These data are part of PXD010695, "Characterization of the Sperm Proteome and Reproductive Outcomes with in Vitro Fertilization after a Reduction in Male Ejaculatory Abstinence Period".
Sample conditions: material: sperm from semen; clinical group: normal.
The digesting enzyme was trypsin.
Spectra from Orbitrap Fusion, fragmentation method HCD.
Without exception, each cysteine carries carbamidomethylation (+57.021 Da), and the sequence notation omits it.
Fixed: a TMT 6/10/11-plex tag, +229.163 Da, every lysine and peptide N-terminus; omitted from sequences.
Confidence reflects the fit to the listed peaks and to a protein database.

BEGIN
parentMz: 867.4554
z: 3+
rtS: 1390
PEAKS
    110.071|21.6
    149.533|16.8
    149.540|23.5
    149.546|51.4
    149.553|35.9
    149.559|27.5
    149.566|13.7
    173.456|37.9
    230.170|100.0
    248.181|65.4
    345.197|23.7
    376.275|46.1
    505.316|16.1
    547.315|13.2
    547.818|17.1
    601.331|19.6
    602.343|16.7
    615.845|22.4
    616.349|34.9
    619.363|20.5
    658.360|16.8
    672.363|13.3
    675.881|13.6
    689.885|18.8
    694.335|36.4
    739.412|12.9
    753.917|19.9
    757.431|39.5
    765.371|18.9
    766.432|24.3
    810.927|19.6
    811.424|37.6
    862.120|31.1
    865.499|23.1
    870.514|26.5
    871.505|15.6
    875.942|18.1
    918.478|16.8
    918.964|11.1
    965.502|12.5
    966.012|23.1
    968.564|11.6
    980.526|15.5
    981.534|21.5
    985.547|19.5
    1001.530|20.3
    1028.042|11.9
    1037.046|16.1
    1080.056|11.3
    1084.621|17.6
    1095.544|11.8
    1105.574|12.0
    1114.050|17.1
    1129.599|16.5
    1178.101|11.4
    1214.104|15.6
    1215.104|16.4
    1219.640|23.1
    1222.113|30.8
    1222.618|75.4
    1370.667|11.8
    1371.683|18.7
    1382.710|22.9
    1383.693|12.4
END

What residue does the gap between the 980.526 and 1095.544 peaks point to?
The difference is 115.018, which corresponds to aspartate (D), residue mass 115.027.

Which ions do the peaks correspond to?
imm H 110.071, intact tag 230.170, b1 345.197, y1 376.275, y2 505.316, b5++ 547.315, b5++ M+1 547.818, y3-NH3 602.343, b6++ 615.845, y3 619.363, y4 766.432, b9++ 810.927, b9++ M+1 811.424, y5 865.499, y6 980.526, y7 1095.544, y9 1370.667

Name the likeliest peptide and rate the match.
1. DVYKEHFQDDVFNEK (99%)

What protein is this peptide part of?
Nicotinamide phosphoribosyltransferase (NAMPT, P43490), residues 85 to 99.

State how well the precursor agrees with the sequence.
The calculated m/z equals 867.4582; accordingly, the error equals -3.2 ppm.

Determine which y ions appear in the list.
y1, y2, y3, y4, y5, y6, y7 and y9.